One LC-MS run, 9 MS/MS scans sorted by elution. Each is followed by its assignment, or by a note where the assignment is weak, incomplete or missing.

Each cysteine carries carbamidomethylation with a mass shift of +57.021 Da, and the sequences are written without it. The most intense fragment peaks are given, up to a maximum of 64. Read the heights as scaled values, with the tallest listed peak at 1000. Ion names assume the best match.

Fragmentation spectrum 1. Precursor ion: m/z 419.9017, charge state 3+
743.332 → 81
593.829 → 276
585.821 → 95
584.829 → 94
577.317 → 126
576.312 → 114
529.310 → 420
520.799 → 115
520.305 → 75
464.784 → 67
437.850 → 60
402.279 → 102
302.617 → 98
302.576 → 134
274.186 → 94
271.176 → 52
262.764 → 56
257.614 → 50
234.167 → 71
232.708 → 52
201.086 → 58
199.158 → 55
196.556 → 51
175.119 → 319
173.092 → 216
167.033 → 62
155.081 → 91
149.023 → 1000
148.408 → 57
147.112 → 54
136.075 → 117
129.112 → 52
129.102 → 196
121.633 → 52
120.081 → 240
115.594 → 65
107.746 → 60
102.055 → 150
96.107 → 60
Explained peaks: y_1+ +R = 175.119; y_2+ +V = 274.186; y_3+ +K = 402.279; y_10++ = 593.829; y_10-H2O++ = 584.829; imm. E = 102.055; imm. R = 129.112
Shortlist:
#1 ANEAQVKDKVR, toss-up
#2 AENAQVKDKVR, long shot
The peaks leave doubt about the order of one residue pair.

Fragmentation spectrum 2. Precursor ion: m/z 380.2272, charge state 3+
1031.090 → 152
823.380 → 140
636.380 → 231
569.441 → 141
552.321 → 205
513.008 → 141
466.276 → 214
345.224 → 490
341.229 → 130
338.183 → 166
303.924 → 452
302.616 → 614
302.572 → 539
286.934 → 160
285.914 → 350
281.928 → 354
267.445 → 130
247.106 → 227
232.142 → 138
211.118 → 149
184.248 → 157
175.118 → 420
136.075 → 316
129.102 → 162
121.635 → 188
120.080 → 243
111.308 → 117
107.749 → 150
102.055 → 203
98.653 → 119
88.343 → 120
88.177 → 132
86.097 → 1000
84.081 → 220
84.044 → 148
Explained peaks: y_1+ +R = 175.118; y_2+ +G = 232.142; y_3+ +L = 345.224; b_3+ +ARL = 341.229; b_5+ +PN = 552.321; b_2-NH3+ = 211.118; imm. E-H2O = 84.044; imm. L/I = 86.097; imm. E = 102.055
Shortlist:
#1 ARLPNEILGR, very likely
Error: -1.8 ppm | Matched intensity: 33%

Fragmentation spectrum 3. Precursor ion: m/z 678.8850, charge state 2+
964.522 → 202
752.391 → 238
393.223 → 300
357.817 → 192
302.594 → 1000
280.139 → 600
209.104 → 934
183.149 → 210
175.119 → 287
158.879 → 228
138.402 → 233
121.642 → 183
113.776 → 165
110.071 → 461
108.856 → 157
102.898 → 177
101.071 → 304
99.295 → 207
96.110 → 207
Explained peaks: y_7+ = 752.391; b_2+ +AH = 209.104; b_3+ +A = 280.139; b_4+ +L = 393.223; imm. H = 110.071
Shortlist:
#1 AHALVIAGNIYSK, very likely
Error: -0.5 ppm | Matched intensity: 40%

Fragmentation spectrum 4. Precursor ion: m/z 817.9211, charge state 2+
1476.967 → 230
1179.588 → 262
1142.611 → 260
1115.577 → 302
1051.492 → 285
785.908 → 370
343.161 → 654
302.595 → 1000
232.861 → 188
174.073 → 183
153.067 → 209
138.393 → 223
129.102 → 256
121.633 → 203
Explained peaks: y_9+ = 1051.492; y_10+ +K = 1179.588; b_3+ +IND = 343.161; y_1-H2O+ = 129.102
Shortlist:
#1 INDIKELEESM(ox)VAK, toss-up

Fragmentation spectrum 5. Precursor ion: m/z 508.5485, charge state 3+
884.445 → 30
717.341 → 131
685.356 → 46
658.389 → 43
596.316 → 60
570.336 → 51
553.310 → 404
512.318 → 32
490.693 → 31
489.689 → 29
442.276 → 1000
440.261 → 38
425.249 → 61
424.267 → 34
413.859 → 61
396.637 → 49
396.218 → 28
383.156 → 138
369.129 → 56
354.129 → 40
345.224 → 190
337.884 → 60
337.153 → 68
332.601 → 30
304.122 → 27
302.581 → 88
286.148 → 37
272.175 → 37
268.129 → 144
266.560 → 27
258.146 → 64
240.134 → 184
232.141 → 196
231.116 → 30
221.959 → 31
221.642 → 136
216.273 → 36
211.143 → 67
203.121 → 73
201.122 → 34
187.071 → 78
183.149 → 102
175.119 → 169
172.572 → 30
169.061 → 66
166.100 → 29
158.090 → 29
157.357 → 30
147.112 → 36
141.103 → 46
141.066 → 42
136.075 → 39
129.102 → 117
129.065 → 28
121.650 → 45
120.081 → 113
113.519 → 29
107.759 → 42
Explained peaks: none made
Shortlist: no reliable match

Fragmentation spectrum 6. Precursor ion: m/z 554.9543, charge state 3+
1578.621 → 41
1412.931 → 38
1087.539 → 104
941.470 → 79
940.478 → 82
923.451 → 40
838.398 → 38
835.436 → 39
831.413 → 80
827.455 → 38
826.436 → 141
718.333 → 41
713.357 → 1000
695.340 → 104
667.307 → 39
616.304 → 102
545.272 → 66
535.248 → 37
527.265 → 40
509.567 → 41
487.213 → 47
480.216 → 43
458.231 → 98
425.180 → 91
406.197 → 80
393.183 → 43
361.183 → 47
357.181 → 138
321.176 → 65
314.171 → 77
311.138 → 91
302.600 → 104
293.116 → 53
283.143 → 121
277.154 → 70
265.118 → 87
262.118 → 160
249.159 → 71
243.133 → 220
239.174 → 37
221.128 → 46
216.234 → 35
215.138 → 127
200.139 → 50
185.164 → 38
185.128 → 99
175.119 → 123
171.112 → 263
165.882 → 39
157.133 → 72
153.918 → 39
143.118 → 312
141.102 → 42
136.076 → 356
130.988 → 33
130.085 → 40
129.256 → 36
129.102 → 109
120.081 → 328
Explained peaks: none made
Shortlist: no reliable match

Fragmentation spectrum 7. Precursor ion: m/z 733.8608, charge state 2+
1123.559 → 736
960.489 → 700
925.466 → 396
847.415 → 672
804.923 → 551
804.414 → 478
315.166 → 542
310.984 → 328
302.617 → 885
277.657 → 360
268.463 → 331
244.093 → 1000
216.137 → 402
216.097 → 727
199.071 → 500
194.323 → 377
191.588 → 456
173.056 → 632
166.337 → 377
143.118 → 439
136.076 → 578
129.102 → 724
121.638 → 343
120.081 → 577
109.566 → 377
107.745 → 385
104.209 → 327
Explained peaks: none made
Shortlist: not identified

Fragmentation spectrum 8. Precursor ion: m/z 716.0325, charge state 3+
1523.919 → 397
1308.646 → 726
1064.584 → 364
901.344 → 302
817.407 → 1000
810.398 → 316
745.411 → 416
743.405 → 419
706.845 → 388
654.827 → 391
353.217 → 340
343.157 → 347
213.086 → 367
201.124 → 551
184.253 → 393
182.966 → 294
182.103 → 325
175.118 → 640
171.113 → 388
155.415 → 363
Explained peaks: y_1+ +R = 175.118; y_9+ = 1064.584; y_11+ +DE = 1308.646; y_11++ = 654.827; y_14++ +PDI = 817.407; b_2+ +GL = 171.113; int DP = 213.086; int IND = 343.157
Shortlist:
#1 GLINDPDIDESYNINKGLR, very likely
Error: +2.5 ppm | Matched intensity: 48%

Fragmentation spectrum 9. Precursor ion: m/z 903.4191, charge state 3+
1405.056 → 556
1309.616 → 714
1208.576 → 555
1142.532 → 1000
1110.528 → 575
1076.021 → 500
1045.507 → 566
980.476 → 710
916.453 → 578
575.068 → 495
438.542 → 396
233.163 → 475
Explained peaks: y_8+ = 980.476; y_10+ +VE = 1208.576; y_11+ +T = 1309.616; b_10+ = 1142.532; a_2+ = 233.163
Shortlist:
#1 LFCISGHVNNPCTVEEEM(ox)SISLR, toss-up

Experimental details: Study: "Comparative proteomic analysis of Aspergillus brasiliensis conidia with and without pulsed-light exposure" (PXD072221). The sample was prepared from Aspergillus brasiliensis CBS 101740. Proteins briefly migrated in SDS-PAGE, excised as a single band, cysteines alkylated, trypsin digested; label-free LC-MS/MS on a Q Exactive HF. Experimental condition: strain: CBS 101740; material: conidia; treatment: untreated control; dose: 0 J/cm2. Proteins were proteolysed with trypsin. Acquisition was done on Q Exactive HF.